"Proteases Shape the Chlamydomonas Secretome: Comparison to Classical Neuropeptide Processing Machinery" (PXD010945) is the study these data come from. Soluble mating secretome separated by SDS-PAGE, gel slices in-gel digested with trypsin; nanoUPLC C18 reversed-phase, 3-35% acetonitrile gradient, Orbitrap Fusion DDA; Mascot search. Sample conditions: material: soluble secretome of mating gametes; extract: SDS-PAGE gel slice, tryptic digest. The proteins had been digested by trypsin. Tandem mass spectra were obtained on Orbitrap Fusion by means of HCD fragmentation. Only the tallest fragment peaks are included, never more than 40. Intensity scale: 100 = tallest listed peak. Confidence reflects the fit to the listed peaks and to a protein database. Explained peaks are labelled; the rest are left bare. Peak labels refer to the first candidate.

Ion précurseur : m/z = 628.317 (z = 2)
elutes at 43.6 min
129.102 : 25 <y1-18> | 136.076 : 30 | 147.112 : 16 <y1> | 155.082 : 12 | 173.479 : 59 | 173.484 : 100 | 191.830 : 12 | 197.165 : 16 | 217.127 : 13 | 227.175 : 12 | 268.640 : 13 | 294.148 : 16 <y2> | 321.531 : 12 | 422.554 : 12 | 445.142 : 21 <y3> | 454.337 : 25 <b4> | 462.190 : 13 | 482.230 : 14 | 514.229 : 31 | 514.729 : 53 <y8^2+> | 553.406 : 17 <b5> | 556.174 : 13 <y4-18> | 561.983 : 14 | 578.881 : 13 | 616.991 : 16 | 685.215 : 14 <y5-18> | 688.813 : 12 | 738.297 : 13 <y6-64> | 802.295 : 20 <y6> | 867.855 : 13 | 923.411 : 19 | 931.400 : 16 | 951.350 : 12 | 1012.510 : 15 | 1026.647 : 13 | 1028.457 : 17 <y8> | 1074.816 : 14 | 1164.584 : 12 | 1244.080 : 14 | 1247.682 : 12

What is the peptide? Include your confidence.
  KVIIVEEC[+47.9847]M[+15.9949]K	high, 90%

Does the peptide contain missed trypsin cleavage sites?
Missed cleavages: 1; C-terminal to K1.

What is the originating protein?
pyruvate dehydrogenase (acetyl-transferring) (CHLRE_03g194200v5, A0A2K3DYL5), residues 294 to 303.

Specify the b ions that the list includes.
b4 and b5.

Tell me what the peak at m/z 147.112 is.
The signal at m/z 147.112 corresponds to y1, namely the last residue (K), charge 1+.